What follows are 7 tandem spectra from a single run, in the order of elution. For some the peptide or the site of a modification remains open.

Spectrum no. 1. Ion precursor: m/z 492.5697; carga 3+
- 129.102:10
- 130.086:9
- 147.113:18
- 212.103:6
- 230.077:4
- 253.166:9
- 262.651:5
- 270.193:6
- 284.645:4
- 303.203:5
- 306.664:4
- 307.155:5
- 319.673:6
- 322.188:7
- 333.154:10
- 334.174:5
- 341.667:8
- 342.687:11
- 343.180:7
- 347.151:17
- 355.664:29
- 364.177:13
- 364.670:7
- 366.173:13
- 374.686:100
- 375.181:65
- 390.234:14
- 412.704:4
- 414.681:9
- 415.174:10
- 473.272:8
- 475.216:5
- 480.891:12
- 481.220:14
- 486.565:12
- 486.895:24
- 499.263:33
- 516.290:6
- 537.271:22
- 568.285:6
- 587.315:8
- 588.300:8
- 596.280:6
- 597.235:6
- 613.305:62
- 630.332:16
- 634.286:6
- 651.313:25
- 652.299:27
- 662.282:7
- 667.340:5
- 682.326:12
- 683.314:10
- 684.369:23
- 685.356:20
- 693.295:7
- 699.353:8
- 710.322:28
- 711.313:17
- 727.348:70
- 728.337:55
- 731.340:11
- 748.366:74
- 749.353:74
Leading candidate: IRNDNNPN[Deamidated]M[Oxidation]SGVK - 80% / IRNDNNPNM[Oxidation]SGVK as its M+1 isotope - 10% / IRNDNN[Deamidated]PNM[Oxidation]SGVK - 5%
Ion assignments, taking the likeliest candidate: 129.102 y1-H2O | 130.086 y1-NH3 | 147.113 y1 | 212.103 NP internal | 230.077 ND internal | 253.166 b2-NH3 | 270.193 b2 | 303.203 y3 | 307.155 b5²⁺ | 343.180 y7-CH4SO²⁺ | 355.664 b6-NH3²⁺ | 364.177 b6²⁺ | 366.173 y7-H2O²⁺ | 375.181 y7²⁺ | 390.234 y4 | 412.704 b7²⁺ | 473.272 y5-CH4SO | 486.565 prec-H2O³⁺ | 486.895 prec-NH3³⁺ | 499.263 b4 | 537.271 y5 | 588.300 y6-CH4SO | 596.280 b5-NH3 | 613.305 b5 | 634.286 y6-H2O | 652.299 y6 | 685.356 y7-CH4SO | 699.353 a6 | 710.322 b6-NH3 | 727.348 b6 | 731.340 y7-H2O | 749.353 y7

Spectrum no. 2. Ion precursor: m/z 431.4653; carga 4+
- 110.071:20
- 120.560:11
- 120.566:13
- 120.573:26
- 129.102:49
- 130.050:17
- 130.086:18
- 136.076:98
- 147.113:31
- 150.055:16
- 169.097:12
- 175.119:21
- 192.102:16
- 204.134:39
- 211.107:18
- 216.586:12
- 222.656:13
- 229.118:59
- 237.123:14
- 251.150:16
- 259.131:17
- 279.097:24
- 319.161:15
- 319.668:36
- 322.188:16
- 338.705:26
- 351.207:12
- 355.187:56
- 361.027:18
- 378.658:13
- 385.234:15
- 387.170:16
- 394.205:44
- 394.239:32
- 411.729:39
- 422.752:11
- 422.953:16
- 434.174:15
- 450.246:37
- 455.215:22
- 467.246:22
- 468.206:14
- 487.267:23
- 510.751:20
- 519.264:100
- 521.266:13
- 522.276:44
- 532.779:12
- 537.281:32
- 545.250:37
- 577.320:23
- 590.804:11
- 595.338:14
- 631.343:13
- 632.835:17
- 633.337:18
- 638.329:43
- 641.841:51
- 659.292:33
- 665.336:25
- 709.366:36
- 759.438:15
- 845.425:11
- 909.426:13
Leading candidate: C[Carbamidomethyl]RDLNNQLATAM[Dioxidation]RK - 85%
Mods: carbamidomethylation on C1 and dioxidation on M12 | Explained intensity: 30% | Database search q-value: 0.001 | Order not shown by the fragments: C1-D3, A11-R13
Ion assignments: 129.102 y1-H2O | 130.086 y1-NH3 | 147.113 y1 | 216.586 b3²⁺ | 237.123 y6³⁺ | 319.668 y5²⁺ | 355.187 y6²⁺ | 378.658 b6-NH3²⁺ | 387.170 b6²⁺ | 411.729 y7²⁺ | 467.246 y8-NH3²⁺ | 532.779 y9²⁺ | 537.281 y4 | 545.250 b4 | 638.329 y5 | 659.292 b5 | 709.366 y6

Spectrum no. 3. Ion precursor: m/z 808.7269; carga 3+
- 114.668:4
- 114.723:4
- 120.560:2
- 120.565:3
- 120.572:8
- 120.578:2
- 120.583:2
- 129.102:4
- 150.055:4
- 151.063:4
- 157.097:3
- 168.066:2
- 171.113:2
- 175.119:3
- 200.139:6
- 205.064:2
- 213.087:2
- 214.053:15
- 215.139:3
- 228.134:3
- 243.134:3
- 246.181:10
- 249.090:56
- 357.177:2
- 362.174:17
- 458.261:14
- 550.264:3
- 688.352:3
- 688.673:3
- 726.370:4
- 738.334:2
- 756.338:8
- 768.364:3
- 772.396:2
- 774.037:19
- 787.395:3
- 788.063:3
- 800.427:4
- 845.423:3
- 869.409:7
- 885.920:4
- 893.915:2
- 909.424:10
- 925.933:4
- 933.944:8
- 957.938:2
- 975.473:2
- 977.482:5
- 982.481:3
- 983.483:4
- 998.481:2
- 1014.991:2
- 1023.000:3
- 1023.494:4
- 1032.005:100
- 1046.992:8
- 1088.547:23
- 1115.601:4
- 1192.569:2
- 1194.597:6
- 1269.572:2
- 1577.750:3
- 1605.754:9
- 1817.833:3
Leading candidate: TM[Oxidation]IPVSENARN[Deamidated]ASSYNTLPDVK - 60% / TM[Oxidation]IPVSEN[Deamidated]ARNASSYNTLPDVK - 25%
The doubt is over which residue is modified.
Ion assignments, taking the likeliest candidate: 129.102 y1-H2O | 213.087 PD internal | 215.139 TL internal | 246.181 y2 | 249.090 b2 | 362.174 b3 | 458.261 y4 | 787.395 prec-CH4SO³⁺ | 933.944 y17²⁺ | 983.483 y18²⁺ | 1023.000 y19-H2O²⁺ | 1023.494 y19-H2O²⁺ iso1 | 1032.005 y19²⁺ | 1088.547 y20²⁺ | 1194.597 y11

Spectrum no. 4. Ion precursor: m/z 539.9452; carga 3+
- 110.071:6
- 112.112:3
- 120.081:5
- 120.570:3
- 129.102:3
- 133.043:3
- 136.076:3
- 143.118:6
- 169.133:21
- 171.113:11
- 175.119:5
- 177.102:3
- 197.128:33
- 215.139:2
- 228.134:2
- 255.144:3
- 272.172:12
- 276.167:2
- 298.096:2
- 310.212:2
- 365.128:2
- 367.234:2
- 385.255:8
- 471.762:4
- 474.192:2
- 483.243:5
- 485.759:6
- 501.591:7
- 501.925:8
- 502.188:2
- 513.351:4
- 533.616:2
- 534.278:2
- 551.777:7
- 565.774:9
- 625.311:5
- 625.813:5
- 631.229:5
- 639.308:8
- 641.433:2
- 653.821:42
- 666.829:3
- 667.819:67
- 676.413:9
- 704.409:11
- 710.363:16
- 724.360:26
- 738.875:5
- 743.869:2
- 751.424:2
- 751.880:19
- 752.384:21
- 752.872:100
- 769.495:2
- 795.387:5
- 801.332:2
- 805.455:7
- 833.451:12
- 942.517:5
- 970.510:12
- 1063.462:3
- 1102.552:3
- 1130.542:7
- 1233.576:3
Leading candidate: no confident match

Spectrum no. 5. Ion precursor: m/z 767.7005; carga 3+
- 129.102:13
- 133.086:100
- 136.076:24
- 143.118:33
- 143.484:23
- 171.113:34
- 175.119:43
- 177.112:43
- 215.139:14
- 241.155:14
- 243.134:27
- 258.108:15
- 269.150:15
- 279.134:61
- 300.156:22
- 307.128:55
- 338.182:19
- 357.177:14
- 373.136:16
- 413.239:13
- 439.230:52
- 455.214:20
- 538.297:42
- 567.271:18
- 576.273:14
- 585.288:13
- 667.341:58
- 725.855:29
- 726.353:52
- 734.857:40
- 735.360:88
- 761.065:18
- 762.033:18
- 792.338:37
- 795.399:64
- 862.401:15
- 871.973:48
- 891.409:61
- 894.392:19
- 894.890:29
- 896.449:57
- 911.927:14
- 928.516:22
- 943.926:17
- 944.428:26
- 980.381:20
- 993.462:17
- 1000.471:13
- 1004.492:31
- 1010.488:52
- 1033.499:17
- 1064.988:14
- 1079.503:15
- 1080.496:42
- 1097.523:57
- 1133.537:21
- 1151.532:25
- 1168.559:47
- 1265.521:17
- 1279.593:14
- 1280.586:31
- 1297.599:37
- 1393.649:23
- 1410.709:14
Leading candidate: YE[Methyl]LDQEVIEASNTQEVTYR - 85%
Mods: methylation on E2 | Explained intensity: 56% | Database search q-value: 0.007 | Order not shown by the fragments: Y1-E2, L3-E6
Ion assignments: 136.076 immonium Y | 175.119 y1 | 215.139 IE-CO internal | 243.134 IE internal | 258.108 QE internal | 279.134 a2 | 307.128 b2 | 338.182 y2 | 357.177 LDQ internal | 373.136 DQE internal | 413.239 VIEA internal | 439.230 y3 | 538.297 y4 | 576.273 y10-NH3²⁺ | 667.341 y5 | 792.338 b6 | 795.399 y6 | 891.409 b7 | 896.449 y7 | 993.462 y8-NH3 | 1004.492 b8 | 1010.488 y8 | 1079.503 y9-H2O | 1080.496 y9-NH3 | 1097.523 y9 | 1133.537 b9 | 1151.532 y10-NH3 | 1168.559 y10 | 1279.593 y11-H2O | 1280.586 y11-NH3 | 1297.599 y11 | 1393.649 y12-NH3

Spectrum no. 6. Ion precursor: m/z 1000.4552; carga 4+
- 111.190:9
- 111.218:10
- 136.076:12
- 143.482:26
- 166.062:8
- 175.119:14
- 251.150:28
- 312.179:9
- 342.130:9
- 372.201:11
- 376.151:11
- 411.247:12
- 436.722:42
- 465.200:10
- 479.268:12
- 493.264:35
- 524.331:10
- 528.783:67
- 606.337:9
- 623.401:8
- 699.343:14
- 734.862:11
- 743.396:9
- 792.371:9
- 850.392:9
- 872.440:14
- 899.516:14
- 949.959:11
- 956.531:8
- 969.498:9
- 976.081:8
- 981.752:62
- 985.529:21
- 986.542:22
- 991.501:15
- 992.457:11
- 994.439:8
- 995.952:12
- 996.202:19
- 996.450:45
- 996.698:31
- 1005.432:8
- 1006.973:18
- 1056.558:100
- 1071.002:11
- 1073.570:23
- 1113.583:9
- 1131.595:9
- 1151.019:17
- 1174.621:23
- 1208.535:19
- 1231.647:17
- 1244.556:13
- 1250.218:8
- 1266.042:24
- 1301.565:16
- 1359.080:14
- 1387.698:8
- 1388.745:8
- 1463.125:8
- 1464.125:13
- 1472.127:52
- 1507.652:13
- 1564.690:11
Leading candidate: LHQNLHELAPEDADDC[Carbamidomethyl]QD[Carbamidomethyl]C[Carbamidomethyl]YETLTSSFEVIVHR - 35% / LHQNLHELAPEDADDC[Carbamidomethyl]QDC[Carbamidomethyl]YE[Carbamidomethyl]TLTSSFEVIVHR - 35%
The doubt is over which residue is modified.
Ion assignments, taking the likeliest candidate: 136.076 immonium Y | 175.119 y1 | 251.150 b2 | 312.179 y2 | 342.130 PED internal | 372.201 b6²⁺ | 411.247 y3 | 436.722 b7²⁺ | 493.264 b8²⁺ | 524.331 y4 | 528.783 b9²⁺ | 606.337 b5 | 623.401 y5 | 699.343 b12²⁺ | 734.862 b13²⁺ | 743.396 b6 | 792.371 b14²⁺ | 872.440 b7 | 899.516 y7 | 976.081 b24³⁺ | 981.752 y24³⁺ | 985.529 b8 | 986.542 y8 | 995.952 prec-H2O⁴⁺ | 996.202 prec-NH3⁴⁺ | 996.450 prec-NH3⁴⁺ iso1 | 996.698 prec-NH3⁴⁺ iso2 | 1005.432 y25³⁺ | 1006.973 y16²⁺ | 1056.558 b9 | 1071.002 y17²⁺ | 1073.570 y9 | 1151.019 y18²⁺ | 1174.621 y10 | 1208.535 y19²⁺ | 1250.218 y31³⁺ | 1266.042 y20²⁺ | 1301.565 y21²⁺ | 1359.080 y22²⁺ | 1388.745 y12 | 1463.125 y24-H2O²⁺ | 1472.127 y24²⁺ | 1507.652 y25²⁺

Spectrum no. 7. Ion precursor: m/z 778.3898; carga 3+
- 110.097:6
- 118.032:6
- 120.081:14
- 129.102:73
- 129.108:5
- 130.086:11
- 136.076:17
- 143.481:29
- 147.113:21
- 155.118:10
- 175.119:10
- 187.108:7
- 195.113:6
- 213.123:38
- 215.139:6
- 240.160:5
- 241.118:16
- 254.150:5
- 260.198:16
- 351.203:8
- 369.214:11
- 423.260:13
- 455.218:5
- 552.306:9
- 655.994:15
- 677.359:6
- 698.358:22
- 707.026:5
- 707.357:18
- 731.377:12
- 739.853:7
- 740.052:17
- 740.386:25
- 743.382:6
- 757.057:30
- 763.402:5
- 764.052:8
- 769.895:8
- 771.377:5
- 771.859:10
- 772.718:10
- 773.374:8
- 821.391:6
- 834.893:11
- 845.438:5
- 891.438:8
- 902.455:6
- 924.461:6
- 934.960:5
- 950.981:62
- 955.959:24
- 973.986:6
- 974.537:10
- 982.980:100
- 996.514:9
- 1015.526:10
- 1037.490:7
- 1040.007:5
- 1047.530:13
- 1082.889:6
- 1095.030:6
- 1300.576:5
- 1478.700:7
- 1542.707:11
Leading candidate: [Delta:H(2)C(2)]-DVKPM[Oxidation]SQQFRDFFIEYLK - 35%
Ion assignments: 120.081 immonium F | 129.102 y1-H2O | 130.086 y1-NH3 | 136.076 immonium Y | 147.113 y1 | 213.123 a2 | 241.118 b2 | 260.198 y2 | 351.203 b3-H2O | 369.214 b3 | 423.260 y3 | 552.306 y4 | 698.358 y16³⁺ | 731.377 y17³⁺ | 757.057 prec-CH4SO³⁺ | 772.718 prec-NH3³⁺ | 834.893 b13²⁺ | 891.438 b14²⁺ | 950.981 y15-CH4SO²⁺ | 955.959 b15²⁺ | 973.986 y15-H2O²⁺ | 982.980 y15²⁺ | 1037.490 b16²⁺

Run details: Derived from Caenorhabditis elegans. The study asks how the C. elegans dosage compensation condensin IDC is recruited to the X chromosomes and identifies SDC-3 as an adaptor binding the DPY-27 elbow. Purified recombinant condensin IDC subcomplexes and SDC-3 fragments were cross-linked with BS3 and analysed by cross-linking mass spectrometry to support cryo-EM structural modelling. Enzyme: trypsin. The experiment used Orbitrap Ascend as its mass spectrometer.